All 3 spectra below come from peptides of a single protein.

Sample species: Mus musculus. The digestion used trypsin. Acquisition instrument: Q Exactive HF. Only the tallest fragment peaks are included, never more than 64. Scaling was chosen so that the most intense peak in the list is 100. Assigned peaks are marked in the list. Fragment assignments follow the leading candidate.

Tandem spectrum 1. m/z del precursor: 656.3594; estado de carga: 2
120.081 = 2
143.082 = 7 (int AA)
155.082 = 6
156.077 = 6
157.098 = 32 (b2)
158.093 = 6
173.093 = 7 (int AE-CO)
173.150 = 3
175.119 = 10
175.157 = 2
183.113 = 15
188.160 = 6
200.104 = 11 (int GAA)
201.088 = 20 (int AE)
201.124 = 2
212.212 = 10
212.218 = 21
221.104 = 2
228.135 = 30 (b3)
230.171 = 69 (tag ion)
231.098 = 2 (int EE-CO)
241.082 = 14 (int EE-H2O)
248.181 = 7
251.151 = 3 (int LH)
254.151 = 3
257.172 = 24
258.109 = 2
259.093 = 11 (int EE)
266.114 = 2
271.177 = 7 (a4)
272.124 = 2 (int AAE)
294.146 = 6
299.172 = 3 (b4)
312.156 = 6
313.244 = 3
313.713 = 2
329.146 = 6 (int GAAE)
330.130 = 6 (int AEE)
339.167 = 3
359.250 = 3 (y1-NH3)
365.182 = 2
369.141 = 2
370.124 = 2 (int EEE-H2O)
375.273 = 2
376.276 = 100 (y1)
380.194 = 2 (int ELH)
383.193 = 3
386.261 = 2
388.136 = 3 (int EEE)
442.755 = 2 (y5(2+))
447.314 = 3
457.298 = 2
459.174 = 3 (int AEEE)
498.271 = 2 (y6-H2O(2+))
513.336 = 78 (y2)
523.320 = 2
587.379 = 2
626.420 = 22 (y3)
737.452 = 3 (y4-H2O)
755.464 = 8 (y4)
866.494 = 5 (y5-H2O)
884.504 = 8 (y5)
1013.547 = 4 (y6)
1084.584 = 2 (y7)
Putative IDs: {"VGAAEEELHK[+229.1629]": "very high, 99%"}

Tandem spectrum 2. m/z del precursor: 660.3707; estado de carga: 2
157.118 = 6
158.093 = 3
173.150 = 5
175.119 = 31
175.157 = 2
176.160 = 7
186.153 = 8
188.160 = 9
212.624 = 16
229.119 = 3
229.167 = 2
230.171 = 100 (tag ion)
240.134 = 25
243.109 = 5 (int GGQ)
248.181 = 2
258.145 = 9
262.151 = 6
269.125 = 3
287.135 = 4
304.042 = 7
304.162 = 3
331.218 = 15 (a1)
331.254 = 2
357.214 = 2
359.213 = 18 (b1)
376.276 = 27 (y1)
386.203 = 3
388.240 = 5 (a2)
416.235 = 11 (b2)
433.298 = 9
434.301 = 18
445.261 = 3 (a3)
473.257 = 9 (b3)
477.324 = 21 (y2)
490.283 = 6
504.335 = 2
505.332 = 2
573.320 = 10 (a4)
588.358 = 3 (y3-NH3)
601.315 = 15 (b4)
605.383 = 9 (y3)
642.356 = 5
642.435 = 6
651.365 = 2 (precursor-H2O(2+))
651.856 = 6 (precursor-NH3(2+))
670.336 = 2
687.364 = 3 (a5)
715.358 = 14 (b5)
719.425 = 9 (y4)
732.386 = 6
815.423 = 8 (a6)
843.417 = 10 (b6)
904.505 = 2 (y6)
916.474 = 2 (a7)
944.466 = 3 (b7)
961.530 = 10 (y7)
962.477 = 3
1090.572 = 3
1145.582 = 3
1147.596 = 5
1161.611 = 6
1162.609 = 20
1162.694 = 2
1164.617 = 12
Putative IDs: {"[+229.1629]-EGGQNQTK[+229.1629]": "very high, 99%"}

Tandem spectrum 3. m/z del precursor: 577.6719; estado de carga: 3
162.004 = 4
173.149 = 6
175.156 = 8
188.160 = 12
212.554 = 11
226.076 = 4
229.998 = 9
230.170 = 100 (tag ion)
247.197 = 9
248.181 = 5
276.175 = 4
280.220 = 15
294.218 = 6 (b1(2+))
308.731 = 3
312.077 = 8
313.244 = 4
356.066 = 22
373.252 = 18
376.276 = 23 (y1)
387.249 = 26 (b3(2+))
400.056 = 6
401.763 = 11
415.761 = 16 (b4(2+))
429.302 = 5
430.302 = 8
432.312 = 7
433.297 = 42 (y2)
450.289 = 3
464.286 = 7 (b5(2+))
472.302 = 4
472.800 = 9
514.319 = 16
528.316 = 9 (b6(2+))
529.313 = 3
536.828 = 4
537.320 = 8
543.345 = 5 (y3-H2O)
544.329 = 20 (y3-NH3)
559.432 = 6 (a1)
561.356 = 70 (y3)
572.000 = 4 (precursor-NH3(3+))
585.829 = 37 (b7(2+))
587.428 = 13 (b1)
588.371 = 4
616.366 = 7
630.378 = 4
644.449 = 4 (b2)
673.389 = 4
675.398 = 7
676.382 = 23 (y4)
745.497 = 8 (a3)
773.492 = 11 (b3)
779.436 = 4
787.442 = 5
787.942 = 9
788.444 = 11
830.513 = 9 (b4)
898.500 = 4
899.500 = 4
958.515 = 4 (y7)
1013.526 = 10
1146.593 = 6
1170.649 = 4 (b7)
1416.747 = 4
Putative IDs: {"[+229.1629]-K[+229.1629]GEGPQN[+0.9840]QGK[+229.1629]": "very high, 99%"}

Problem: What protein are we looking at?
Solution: Ribosome-binding protein 1 (Rrbp1, Q99PL5).